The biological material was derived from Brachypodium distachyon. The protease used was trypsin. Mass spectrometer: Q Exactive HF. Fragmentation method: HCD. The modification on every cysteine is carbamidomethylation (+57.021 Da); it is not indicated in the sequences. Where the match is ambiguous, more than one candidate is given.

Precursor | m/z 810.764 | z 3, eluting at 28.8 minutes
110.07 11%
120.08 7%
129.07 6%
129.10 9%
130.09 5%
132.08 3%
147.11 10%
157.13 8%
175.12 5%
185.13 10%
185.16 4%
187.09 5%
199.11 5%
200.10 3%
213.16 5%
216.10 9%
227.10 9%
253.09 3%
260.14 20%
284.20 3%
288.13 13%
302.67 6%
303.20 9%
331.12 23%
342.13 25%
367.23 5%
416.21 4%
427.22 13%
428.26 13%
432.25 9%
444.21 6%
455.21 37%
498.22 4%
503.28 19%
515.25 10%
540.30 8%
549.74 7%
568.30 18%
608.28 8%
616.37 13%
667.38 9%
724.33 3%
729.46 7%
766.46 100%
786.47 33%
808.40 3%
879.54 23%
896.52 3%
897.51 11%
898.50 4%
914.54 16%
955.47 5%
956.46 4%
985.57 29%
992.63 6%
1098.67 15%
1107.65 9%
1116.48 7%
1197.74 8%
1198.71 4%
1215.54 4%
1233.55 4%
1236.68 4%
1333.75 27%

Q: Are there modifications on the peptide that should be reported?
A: No.

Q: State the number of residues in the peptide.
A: Its length is 25 residues.

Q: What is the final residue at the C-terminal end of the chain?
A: K, lysine.

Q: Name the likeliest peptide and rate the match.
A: TNDLAGDGTTTSVVLAQGLIAEGVK
Confidence: 99%
Other contenders: nothing close

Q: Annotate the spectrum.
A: 147.11 (y1 +K), 303.20 (y3 +GV), 432.25 (y4 +E), 503.28 (y5 +A), 616.37 (y6 +I), 729.46 (y7 +L), 786.47 (y8 +G), 914.54 (y9 +Q), 985.57 (y10 +A), 216.10 (b2 +TN), 331.12 (b3 +D), 444.21 (b4 +L), 515.25 (b5 +A), 1233.55 (b13), 129.10 (y1-H2O), 130.09 (y1-NH3), 896.52 (y9-H2O), 897.51 (y9-NH3), 498.22 (b5-NH3), 1116.48 (b12-H2O), 1215.54 (b13-H2O), 416.21 (a4), 284.20 (internal VLA)
Looks chimeric with: TWPEDIIPLQPVGR [z=2] - 175.12 (y1), 288.13 (b2), 428.26 (y4), 766.46 (y7), 879.54 (y8), 992.63 (y9), 1107.65 (y10), 1333.75 (y12)